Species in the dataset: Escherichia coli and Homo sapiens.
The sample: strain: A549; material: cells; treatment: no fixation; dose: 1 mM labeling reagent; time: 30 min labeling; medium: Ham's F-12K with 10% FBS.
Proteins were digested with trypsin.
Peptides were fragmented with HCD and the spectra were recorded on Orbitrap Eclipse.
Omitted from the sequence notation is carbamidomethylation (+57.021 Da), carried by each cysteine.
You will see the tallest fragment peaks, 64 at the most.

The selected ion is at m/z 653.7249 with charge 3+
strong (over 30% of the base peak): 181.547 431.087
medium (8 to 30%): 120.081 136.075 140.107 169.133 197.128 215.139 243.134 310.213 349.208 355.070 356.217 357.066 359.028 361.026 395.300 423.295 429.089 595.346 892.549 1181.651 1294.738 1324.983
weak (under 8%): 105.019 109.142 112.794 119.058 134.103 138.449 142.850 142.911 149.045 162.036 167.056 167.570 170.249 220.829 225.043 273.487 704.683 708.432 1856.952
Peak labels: 120.081 -> F immonium | 215.139 -> a2 | 243.134 -> b2 | 310.213 -> internal-LPV | 349.208 -> y3 | 356.217 -> b3 | 423.295 -> internal-LLPV | 595.346 -> y5 | 708.432 -> y6 | 892.549 -> y7 | 1181.651 -> y10 | 1294.738 -> y11
Top hit: ELLPVLISAMK(+56.03)IFVTTK (very likely)
Formula: C93H159N19O24S; Calculated monoisotopic mass: 1958.1526 Da; Explained intensity: 29%; Order taken from the database: E1-L2, P4-L6, S8-M10, F13-V14, T15-K17